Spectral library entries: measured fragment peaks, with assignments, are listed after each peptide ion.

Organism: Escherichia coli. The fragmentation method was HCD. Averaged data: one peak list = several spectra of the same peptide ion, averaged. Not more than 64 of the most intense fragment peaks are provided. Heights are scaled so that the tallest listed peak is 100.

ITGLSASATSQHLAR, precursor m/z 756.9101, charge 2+
110.072 24 H immonium
125.394 5
129.103 46
130.086 7
136.075 11
142.123 6
143.118 7 int(GL-CO)
147.113 13
171.113 6 int(GL)
175.119 20 y1+
187.145 21 a2+
197.128 7 b2-H2O+
200.139 8
201.123 7 int(LS)
212.103 3
215.139 27 b2+
228.134 5
240.134 4 int(GLS-H2O)
244.166 7 a3+
246.156 15 y2+
254.150 52 b3-H2O+
258.145 8 int(GLS)
299.135 8
311.171 5
314.171 79
341.182 33
357.250 31 a4+
359.241 9 y3+
385.245 7 b4+
394.209 9
412.220 13
485.756 8 y9++
496.299 14 y4+
521.277 6 y10++
525.304 6 b6-H2O+
564.793 21 y11++
621.331 6 y12++
624.355 7 y5+
640.837 6 y13-H2O++
649.845 18 y13++
691.359 6 y14-H2O++
700.368 18 y14++
711.390 22 y6+
747.899 10 p-H2O++
812.439 41 y7+
883.474 43 y8+
952.491 6 y9-H2O+
953.475 7 y9-NH3+
970.506 91 y9+
1041.546 53 y10+
1110.560 8 y11-H2O+
1128.577 100 y11+
1241.663 5 y12+
1298.685 27 y13+
How sure: secure

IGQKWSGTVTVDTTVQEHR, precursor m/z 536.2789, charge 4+
101.071 26 Q immonium
110.072 34 H immonium
113.071 19
120.081 23
128.107 13
129.102 100
130.086 15
131.082 19
136.076 32
143.118 13 a2+
147.113 16
157.097 12
159.092 12 W immonium
169.134 12
171.113 35 b2+
173.129 71
175.119 31 y1+
179.046 13
183.077 16
186.124 19
200.103 27
224.104 17
242.114 38
255.146 20
282.182 15
299.063 12
299.172 18 b3+
303.429 28
312.179 25 y2+
327.157 53
383.222 20
428.251 27
435.726 15 y7++
437.258 22
441.220 19 y3+
452.250 22
493.239 36 y8++
495.752 17
496.004 15
500.009 12
500.254 16 int(GQKW)
518.262 17
527.278 11
528.259 18
532.010 12
532.261 13
542.772 21 y9++
563.280 12
569.278 56 y4+
571.296 18
585.810 12
586.310 16
592.313 11
593.296 36 y10++
599.302 15
616.803 12
668.348 34 y5+
744.379 18
769.396 28 y6+
840.427 16
858.445 26 b8+
870.444 21 y7+
985.470 51 y8+
1084.539 11 y9+
How sure: secure

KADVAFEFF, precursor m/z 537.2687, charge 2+
102.055 7 E immonium
110.071 6
112.087 1
120.081 100 F immonium
120.087 1
129.102 7
130.086 3
136.076 5
143.118 2 int(VA-CO)
147.113 3
155.118 2
158.093 2
166.086 26 y1+
167.055 2
169.134 3
171.113 1 int(VA)
173.128 2
175.119 8
183.149 4
185.128 2
185.165 1
191.118 2 int(AF-CO)
197.128 2
199.181 4
200.140 2 b2+
201.123 2
211.145 2
219.113 3 int(AF)
227.103 2
227.176 2
231.113 2
231.149 2
233.165 4
235.083 1
249.124 3
252.110 2
261.159 2
271.176 2
288.204 2
297.156 3 b3-H2O+
299.062 3
313.155 5 y2+
315.167 5 b3+
347.205 2
348.155 3 int(AFE)
355.185 2
357.177 2 int(ADVA)
386.202 1
386.241 3 a4+
390.702 2
414.236 3 b4+
426.201 2
457.277 4 a5+
459.195 2
462.236 2
476.248 2
485.272 7 b5+
514.300 3
556.771 1
604.344 2 a6+
632.341 5 b6+
662.315 2
733.393 2 a7+
761.389 3 b7+
How sure: secure